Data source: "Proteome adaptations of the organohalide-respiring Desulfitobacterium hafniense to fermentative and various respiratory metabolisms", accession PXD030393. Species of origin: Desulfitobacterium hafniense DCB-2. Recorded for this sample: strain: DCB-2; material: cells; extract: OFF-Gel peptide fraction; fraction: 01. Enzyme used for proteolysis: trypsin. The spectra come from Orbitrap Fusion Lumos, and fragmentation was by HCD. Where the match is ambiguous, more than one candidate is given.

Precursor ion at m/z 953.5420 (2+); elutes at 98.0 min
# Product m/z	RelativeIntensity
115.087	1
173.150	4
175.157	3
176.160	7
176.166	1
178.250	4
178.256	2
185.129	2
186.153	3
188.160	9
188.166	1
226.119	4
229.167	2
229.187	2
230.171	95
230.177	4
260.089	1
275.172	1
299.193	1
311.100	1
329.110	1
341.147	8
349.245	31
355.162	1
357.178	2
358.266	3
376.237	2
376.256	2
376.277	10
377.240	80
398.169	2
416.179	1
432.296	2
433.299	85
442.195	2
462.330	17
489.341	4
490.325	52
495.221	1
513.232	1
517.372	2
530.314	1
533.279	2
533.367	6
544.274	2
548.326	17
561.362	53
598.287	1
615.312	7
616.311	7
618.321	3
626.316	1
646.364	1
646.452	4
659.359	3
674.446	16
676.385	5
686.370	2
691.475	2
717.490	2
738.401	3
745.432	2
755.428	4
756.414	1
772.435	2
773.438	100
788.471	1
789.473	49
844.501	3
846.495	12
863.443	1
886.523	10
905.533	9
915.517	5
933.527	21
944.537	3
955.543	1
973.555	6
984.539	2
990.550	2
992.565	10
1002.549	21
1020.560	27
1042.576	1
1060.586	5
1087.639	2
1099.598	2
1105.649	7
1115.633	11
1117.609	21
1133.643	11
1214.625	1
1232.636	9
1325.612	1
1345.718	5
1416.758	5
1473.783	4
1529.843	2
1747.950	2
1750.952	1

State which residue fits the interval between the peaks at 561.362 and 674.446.
The gap is 113.084, which matches leucine or isoleucine (L/I), residue mass 113.084.

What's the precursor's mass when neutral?
1905.069 Da, which is the difference m/z − 1.00728 multiplied by 2.

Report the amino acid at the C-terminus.
K, that is, lysine.

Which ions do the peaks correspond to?
y1 +K[TMT6plex] (376.277), y2 +G (433.299), y3 +D (548.326), y4 +Q (676.385), y5 +P (773.438), y6 +L (886.523), y7 +S (973.555), y8 +S (1060.586), y9 +G (1117.609), y10 +D (1232.636), y11 +L (1345.718), y12 +A (1416.758), y13 +I (1529.843), b1 +[TMT6plex]-F (377.240), b2 +I (490.325), b3 +A (561.362), b4 +L (674.446), b5 +D (789.473), b6 +G (846.495), b7 +S (933.527), b8 +S (1020.560), b9 +L (1133.643), b12 +PQD (1473.783), y1-H2O (358.266), y3-H2O (530.314), y4-NH3 (659.359), y5-H2O (755.428), y5-NH3 (756.414), y7-H2O (955.543), y8-H2O (1042.576), y9-H2O (1099.598), y10-H2O (1214.625), b7-H2O (915.517), b8-H2O (1002.549), b9-H2O (1115.633), a1 (349.245), a2 (462.330), a3 (533.367), a4 (646.452), a7 (905.533), a8 (992.565), a9 (1105.649), p-H2O++ (944.537), int IA (185.129), int PQ (226.119), int DGS (260.089), int PQD (341.147), int ALDG (357.178), int PQDG (398.169), whole tag (230.171)

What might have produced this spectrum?
1) [TMT6plex]-FIALDGSSLPQDGK[TMT6plex] 99%

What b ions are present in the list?
b1, b2, b3, b4, b5, b6, b7, b8, b9 and b12.

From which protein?
D-alanine--D-alanine ligase (ddl, B8FWD5), residues 80 to 93.

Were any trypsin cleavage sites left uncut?
The peptide contains none.

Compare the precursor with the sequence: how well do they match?
Compared with the calculated m/z (953.5379), the error amounts to +4.3 ppm.